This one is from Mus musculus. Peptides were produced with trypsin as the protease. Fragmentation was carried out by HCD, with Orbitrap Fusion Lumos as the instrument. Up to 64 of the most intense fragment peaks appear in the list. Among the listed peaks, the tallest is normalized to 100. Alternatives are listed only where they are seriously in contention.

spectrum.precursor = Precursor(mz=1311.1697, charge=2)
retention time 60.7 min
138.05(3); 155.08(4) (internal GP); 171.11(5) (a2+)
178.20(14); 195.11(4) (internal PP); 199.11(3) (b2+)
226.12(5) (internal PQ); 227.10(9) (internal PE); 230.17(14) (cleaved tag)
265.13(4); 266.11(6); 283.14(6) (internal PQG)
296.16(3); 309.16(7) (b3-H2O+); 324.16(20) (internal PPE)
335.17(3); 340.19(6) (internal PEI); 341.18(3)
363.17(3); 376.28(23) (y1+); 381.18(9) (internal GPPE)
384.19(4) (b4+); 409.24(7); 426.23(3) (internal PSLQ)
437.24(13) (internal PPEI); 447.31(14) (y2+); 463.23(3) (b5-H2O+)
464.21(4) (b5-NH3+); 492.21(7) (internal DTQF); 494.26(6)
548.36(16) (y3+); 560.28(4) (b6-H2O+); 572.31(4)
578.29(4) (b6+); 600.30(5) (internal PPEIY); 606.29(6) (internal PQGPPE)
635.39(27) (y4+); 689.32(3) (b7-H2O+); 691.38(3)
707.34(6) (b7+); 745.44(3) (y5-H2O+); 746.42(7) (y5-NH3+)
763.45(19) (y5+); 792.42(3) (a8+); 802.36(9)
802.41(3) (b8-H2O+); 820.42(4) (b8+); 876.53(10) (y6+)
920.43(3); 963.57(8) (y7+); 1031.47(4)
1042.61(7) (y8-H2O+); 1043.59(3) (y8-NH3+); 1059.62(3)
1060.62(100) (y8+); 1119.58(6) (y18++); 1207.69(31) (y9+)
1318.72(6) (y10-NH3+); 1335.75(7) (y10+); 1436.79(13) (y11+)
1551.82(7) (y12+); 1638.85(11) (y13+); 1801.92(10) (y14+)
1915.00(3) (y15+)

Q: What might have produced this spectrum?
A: TPQGPPEIYSDTQFPSLQSTAK[TMT6plex]
Probability correct: 99%

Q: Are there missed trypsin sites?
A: None.